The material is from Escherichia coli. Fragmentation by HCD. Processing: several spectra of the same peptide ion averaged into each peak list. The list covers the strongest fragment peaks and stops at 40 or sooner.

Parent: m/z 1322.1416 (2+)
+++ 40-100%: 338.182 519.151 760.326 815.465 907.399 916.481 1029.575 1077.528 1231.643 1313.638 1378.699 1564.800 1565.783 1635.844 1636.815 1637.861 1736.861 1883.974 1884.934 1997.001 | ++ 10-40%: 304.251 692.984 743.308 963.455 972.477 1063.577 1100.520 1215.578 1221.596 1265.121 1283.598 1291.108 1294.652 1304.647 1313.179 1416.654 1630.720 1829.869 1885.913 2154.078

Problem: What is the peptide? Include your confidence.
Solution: DC(+57.02)NEKLFTAWFSDLTPETLVTR, near certain, 99%

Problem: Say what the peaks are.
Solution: y13 (1564.80), y12 (1378.70), y7 (815.47), y16 (1883.97), y13+i (1565.78), y11 (1231.64), b6 (760.33), y14 (1635.84), b4 (519.15), parent-NH3^2 (1313.64), y15 (1736.86), y9 (1029.58), b7 (907.40), y17 (1997.00), y8 (916.48), parent-H2O^2 (1313.18), b6-NH3 (743.31), b16^2 (963.46)